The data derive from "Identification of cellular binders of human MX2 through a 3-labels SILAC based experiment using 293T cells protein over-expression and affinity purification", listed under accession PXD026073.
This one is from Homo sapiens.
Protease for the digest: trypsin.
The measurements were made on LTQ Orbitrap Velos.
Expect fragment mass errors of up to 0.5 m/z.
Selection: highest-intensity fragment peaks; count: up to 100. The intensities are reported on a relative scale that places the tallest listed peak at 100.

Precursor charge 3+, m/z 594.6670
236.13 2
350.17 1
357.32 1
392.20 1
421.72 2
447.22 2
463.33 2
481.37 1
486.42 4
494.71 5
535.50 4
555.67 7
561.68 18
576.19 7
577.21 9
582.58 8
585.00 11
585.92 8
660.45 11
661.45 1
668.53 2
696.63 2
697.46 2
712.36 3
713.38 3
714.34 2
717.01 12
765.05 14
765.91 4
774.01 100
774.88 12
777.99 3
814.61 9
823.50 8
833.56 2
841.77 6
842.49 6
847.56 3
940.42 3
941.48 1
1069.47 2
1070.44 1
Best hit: VK(+8.01)NIIHEEVEK(+8.01)YEK(+8.01)
Confidence in the match: confident
Mods: a heavy SILAC label on K2, a heavy SILAC label on K11 and a heavy SILAC label on K14
Elemental formula: C61[13C]18H128N14[15N]6O25
Monoisotopic mass: 1780.9785 Da
Error: +0.3 ppm
Bonds covered: 11 of 13
Source protein: Interferon-induced GTP-binding protein Mx2 (MX2, P20592)
Position in protein: 472-485
Taxon: Homo sapiens
Measured neutral mass: 1780.979 Da
Peak labels: 447.22: y3 | 712.36: y5 | 940.42: y7 | 1069.47: y8 | 660.45: y10++ | 717.01: y11++ | 774.01: y12++ | 841.77: y13++ | 561.68: y13+++ | 236.13: b2 | 350.17: b3 | 576.19: b5 | 713.38: b6 | 842.49: b7 | 486.42: b8++ | 814.61: b13++ | 765.05: y12-H2O++ | 714.34: b6 isotope | 941.48: y7 isotope